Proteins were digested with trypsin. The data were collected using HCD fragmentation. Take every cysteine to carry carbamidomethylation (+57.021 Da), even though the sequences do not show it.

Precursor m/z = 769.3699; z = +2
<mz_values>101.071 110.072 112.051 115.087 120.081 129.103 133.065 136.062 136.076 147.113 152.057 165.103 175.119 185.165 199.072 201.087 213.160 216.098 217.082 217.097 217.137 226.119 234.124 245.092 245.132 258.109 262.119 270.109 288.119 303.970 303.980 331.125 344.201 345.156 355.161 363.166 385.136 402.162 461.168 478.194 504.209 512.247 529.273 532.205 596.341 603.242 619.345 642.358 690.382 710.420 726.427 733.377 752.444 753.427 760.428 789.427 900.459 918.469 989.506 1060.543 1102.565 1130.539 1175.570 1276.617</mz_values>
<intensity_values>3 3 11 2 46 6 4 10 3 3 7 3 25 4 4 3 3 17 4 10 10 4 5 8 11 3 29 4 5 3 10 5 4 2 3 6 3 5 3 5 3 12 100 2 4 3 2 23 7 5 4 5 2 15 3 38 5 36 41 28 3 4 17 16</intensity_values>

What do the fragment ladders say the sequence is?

For the precursor at m/z 769.3699 in charge state 2+, the neutral mass is 1536.725 Da.

Start at 19.018 (water plus a proton) and follow the y series from the C-terminus:
y1 175.119: +156.101 = R
y ion 529.273: +354.154 = an unread stretch
y ion 642.358: +113.085 = L/I
y ion 789.427: +147.069 = F
y ion 918.469: +129.042 = E
y ion 989.506: +71.037 = A
y ion 1060.543: +71.037 = A
y ion 1175.570: +115.027 = D
y ion 1276.617: +101.047 = T
What is left from the last y ion to MH+: 261.12 = possibly F + N (order not shown)

Here is the b series, read from the N-terminus and starting from a proton (1.007):
b2 262.119: +261.112 = possibly F + N (order not shown)
b3 363.166: +101.047 = T
b4 478.194: +115.028 = D

What the steps support is [gap 261.112]TDAAEFL[gap 354.154]R; they leave the rest open. Any L could be I.

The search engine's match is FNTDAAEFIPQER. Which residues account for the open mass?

Gap 261.112 -> FN (261.111)
Gap 354.154 -> PQE (354.154)
The whole peptide comes to 1536.721 Da, against 1536.725 measured.

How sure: 99%
Ions assigned: 101.071 is imm. Q | 120.081 is imm. F | 175.119 is y1 | 199.072 is internal TD-H2O | 201.087 is internal AE | 216.098 is internal NT | 217.082 is internal TD | 226.119 is internal PQ | 234.124 is a2 | 245.092 is b2-NH3 | 258.109 is internal QE | 262.119 is b2 | 270.109 is internal TDA-H2O | 288.119 is internal TDA | 331.125 is internal NTD | 345.156 is b3-H2O | 355.161 is internal PQE | 363.166 is b3 | 402.162 is internal NTDA | 461.168 is b4-NH3 | 478.194 is b4 | 512.247 is y4-NH3 | 529.273 is y4 | 532.205 is b5-NH3 | 603.242 is b6-NH3 | 642.358 is y5 | 789.427 is y6 | 900.459 is y7-H2O | 918.469 is y7 | 989.506 is y8 | 1060.543 is y9 | 1175.570 is y10 | 1276.617 is y11